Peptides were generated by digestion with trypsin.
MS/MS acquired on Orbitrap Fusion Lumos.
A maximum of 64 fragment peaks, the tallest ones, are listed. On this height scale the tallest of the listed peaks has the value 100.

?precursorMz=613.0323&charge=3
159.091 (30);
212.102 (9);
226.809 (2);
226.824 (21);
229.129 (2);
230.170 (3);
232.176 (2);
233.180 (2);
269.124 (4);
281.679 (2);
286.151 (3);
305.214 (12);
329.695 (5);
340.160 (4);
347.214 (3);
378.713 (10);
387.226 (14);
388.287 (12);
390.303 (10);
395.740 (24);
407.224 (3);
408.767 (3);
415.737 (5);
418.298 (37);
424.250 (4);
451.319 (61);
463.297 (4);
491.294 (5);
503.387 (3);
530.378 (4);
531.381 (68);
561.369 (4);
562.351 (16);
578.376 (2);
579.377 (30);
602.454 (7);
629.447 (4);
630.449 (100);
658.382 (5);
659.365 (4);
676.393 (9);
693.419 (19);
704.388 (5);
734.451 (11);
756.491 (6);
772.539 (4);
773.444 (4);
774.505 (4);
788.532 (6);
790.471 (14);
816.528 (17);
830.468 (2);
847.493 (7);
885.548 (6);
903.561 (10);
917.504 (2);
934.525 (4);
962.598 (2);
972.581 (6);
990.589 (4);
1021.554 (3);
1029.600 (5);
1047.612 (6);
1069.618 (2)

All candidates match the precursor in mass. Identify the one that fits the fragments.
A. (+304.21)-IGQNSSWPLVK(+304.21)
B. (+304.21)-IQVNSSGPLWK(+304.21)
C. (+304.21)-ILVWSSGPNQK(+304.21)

Chosen: C ((+304.21)-ILVWSSGPNQK(+304.21)). Matched b and y ions by option: 2 for A, 2 for B and 17 for C.

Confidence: secure, 99%
What each peak is: y1 at 451.319 | y2 at 579.377 | y3 at 693.419 | y3(2+) at 347.214 | y4 at 790.471 | y4(2+) at 395.740 | y5 at 847.493 | y5(2+) at 424.250 | y6 at 934.525 | y7 at 1021.554 | b1 at 418.298 | b2 at 531.381 | b3 at 630.449 | b4 at 816.528 | b5 at 903.561 | b6 at 990.589 | b7 at 1047.612 | y2-18 at 561.369 | y2-17 at 562.351 | y2-17(2+) at 281.679 | y3-17 at 676.393 | y4-17 at 773.444 | y4-17(2+) at 387.226 | y5-17 at 830.468 | y5-17(2+) at 415.737 | y6-17 at 917.504 | b5-18 at 885.548 | b6-18 at 972.581 | b7-18 at 1029.600 | a1 at 390.303 | a2 at 503.387 | a3 at 602.454 | a4 at 788.532 | a6 at 962.598 | internal PN at 212.102 | internal GPN at 269.124 | internal PNQ at 340.160 | Imm-W at 159.091 | intact tag at 305.214